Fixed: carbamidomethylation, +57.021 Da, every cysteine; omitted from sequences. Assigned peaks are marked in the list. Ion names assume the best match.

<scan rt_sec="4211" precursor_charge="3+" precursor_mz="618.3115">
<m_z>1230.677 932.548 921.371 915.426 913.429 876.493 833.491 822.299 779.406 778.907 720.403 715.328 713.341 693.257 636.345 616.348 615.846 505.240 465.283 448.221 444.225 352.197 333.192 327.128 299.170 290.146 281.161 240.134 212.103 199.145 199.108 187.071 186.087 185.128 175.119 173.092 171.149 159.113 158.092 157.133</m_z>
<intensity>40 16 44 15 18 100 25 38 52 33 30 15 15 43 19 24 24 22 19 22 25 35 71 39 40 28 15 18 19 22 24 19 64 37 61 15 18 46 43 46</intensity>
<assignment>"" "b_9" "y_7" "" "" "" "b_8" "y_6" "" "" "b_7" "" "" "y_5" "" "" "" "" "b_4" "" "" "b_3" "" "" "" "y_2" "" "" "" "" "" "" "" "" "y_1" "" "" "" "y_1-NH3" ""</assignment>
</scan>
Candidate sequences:
* LTHLPTGIVVECQDDR (99%)
Theoretical neutral mass: 1851.9149 Da
Error: -1.2 ppm
Matched intensity: 29%
Cleavages seen: 9 of 15
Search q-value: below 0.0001
Stretches of unproven order: L1-H3, P5-G7, C12-D14

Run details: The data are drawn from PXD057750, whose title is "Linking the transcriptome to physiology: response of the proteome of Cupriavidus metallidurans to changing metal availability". Taxon: Cupriavidus metallidurans CH34. Experimental condition: medium: Tris-buffered mineral salt medium with sodium gluconate. The proteins underwent trypsin digestion. Fragment spectra were generated by HCD and measured on Orbitrap Exploris 480.